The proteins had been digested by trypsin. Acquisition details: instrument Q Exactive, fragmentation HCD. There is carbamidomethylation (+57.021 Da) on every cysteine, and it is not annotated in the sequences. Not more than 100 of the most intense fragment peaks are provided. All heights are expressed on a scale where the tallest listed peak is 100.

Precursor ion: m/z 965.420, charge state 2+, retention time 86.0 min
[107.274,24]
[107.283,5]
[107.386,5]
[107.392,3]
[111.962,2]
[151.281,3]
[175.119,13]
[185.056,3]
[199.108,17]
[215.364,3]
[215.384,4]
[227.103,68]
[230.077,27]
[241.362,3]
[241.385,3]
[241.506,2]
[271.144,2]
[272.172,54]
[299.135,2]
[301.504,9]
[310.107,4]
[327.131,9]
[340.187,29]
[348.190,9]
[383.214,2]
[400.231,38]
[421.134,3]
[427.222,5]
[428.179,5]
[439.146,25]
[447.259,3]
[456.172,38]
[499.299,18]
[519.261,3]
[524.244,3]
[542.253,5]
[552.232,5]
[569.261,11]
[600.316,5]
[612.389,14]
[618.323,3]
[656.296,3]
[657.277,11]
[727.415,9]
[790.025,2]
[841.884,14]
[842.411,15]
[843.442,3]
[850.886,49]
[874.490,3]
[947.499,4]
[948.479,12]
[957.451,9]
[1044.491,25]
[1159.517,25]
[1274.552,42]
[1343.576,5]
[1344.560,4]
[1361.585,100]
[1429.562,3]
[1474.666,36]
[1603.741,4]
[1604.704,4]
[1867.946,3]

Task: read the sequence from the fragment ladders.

The precursor ion (m/z 965.420, charge 2+) has a neutral mass of 1928.825 Da.

Reading the y ions from the C-terminus, with water plus a proton (19.018) as the start:
y1 175.119: +156.101 = R
y2 272.172: +97.053 = P
y3 400.231: +128.059 = Q
y4 499.299: +99.068 = V
y5 612.389: +113.090 = L/I
y6 727.415: +115.026 = D
y 1044.491: +317.076 = a gap of unknown composition
y 1159.517: +115.026 = D
y 1274.552: +115.035 = D
y 1361.585: +87.033 = S
y 1474.666: +113.081 = L/I
From the end of the y ladder to the whole peptide (MH+): 455.17 = a gap of unknown composition

We read the b series from the N-terminus, starting from a proton (1.007):
b2 230.077: +229.070 = possibly D + N (order not shown)
b3 327.131: +97.054 = P
b4 456.172: +129.041 = E
b5 569.261: +113.089 = L/I
b6 656.296: +87.035 = S

These steps get as far as <gap 229.070>PELSDD<gap 317.076>DLVQPR, leaving the gaps open. Mass does not tell L from I, so L stands for either.

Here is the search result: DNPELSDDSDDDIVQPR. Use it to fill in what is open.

DN weighs 229.070, for the gap of 229.070.
SDD weighs 317.086, for the gap of 317.076.
Its calculated mass is 1928.824 Da, and the precursor gives 1928.825.

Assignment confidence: near certain, 99%
Fragment ions:
y1: 175.119
int PE-CO: 199.108
int PE: 227.103
b2: 230.077
y2: 272.172
a3: 299.135
b3-NH3: 310.107
b3: 327.131
int PEL: 340.187
y3: 400.231
int PELS: 427.222
a4: 428.179
b4-NH3: 439.146
b4: 456.172
y4: 499.299
b5-NH3: 552.232
b5: 569.261
y5: 612.389
b6: 656.296
int PELSDD: 657.277
y6: 727.415
y15-H2O^2: 841.884
y15^2: 850.886
y9: 1044.491
y10: 1159.517
y11: 1274.552
y12-H2O: 1343.576
y12-NH3: 1344.560
y12: 1361.585
y13: 1474.666